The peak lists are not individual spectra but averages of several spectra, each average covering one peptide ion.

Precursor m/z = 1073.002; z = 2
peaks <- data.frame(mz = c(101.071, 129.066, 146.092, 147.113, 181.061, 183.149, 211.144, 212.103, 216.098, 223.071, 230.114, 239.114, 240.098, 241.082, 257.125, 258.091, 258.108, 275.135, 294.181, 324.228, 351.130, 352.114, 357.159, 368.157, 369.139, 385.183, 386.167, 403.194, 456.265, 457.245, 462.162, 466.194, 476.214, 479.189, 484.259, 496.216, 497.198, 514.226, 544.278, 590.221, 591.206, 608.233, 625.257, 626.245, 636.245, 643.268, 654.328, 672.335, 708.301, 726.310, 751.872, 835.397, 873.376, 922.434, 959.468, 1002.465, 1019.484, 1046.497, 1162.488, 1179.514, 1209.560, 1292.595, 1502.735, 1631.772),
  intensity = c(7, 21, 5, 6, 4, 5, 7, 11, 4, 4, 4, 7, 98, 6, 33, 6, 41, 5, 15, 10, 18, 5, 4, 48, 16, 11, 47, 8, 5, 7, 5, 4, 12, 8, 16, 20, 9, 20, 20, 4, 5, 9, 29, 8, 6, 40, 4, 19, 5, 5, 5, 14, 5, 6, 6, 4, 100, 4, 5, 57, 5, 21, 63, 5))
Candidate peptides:
1) (+42.01)-SQQQEPLLC(+57.02)PSYQSYFK (99%)
Elemental formula: C96H141N23O31S
Matched intensity: 84%
Bonds covered: 14 of 16
Marked peaks: y8 = 1019.484, b2-H2O = 240.098, y12 = 1502.735, y9 = 1179.514, b3-H2O = 368.157, b3 = 386.167, b2 = 258.108, b5 = 643.268, internal QQ = 257.125, b5-H2O = 625.257, y10 = 1292.595, y4 = 544.278, b4 = 514.226, b4-H2O = 496.216, y5 = 672.335, b3-NH3 = 369.139, internal PLLC(+57.02) = 484.259, y2 = 294.181, y6 = 835.397, internal PSYQ = 476.214, internal QQQ = 385.183, internal PLL = 324.228, b4-NH3 = 497.198, b5-NH3 = 626.245, y3 = 457.245, internal PL = 211.144, immonium Q = 101.071, b2-NH3 = 241.082, internal C(+57.02)P = 258.091, y1 = 147.113, y7 = 922.434, internal PSYQSY = 726.310, internal PL-CO = 183.149, y12^2 = 751.872, y13 = 1631.772, y9-NH3 = 1162.488, y8-NH3 = 1002.465, y5-H2O = 654.328, internal SYQS = 466.194, a2 = 230.114, internal QS = 216.098

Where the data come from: Material from Homo sapiens was analysed. Ion dissociation was performed by HCD.